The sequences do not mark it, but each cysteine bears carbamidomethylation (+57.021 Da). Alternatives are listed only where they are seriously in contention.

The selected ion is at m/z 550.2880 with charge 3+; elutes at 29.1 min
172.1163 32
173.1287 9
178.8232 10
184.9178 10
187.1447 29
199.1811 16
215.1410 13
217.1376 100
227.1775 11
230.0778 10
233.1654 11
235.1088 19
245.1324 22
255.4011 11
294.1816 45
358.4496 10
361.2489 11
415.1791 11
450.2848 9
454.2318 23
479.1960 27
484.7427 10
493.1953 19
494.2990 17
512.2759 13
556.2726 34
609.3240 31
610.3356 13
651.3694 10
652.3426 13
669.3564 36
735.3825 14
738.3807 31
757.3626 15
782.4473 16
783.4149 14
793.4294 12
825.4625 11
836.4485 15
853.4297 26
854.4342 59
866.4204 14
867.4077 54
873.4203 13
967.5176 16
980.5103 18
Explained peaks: {"y2+ +FK": 294.1816, "y4+ +SI": 494.2990, "y5+ +N[Deamidated]": 609.3240, "y7+ +EE": 867.4077, "b5+": 556.2726, "b6+ +L": 669.3564, "b7+ +I": 782.4473, "int(PNEL)": 454.2318}
ID: KSPNELIEEN[Deamidated]SIFK (confidence 99%)
Molecular formula: C73H117N17O26
Precursor mass error: +4.0 ppm
Intensity explained: 26%
Cleavages seen: 6 of 13
Residues whose order the peaks leave open: K1-E5, S11-I12, F13-K14

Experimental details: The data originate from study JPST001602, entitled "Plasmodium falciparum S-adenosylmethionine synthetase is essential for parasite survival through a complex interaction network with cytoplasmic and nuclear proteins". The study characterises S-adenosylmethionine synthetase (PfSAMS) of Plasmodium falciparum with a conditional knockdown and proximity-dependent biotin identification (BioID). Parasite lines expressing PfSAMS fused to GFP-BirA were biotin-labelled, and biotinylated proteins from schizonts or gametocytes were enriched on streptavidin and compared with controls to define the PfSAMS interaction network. Sample conditions: organism: Plasmodium falciparum; strain: NF54; extract: streptavidin pull-down of biotinylated proteins; method: nanoLC-MS/MS Orbitrap Exploris 480 DDA positive mode. Protein cleavage by trypsin. The fragmentation method was HCD.